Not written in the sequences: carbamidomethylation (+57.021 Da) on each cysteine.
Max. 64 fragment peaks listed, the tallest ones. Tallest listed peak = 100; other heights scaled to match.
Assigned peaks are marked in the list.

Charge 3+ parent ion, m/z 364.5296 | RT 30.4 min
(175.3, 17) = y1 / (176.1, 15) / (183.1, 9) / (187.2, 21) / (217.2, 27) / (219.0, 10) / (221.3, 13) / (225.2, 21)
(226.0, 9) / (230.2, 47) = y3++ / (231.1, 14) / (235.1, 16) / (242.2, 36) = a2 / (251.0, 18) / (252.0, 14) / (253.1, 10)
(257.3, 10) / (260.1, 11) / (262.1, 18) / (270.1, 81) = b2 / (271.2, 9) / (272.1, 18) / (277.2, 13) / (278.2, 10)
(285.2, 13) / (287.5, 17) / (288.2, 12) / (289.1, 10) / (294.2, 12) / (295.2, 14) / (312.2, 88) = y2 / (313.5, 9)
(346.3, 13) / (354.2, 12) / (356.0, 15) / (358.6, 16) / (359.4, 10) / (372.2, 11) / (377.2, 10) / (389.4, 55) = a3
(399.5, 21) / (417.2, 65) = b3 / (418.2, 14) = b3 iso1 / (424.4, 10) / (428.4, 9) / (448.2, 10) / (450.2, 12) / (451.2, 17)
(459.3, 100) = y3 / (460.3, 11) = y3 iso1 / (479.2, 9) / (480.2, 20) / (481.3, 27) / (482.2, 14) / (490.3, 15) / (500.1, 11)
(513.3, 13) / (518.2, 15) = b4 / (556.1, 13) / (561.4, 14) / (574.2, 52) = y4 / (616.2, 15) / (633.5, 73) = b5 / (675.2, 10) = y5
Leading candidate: RLFTN[Deamidated]FHR [0.99]
Mods: deamidation on N5; Formula: C50H74N16O12; Theoretical neutral mass: 1090.5672 Da; Bond coverage: 6 of 7; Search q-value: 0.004; Species: Mus musculus

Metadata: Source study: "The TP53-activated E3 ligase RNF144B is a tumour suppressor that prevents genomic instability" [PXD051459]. Sample: Mus musculus. Proteins were subjected to digestion with trypsin. Mass spectrometer: Orbitrap Eclipse. Fragmentation method: HCD. MS2 resolution: low (0.5 m/z tolerance).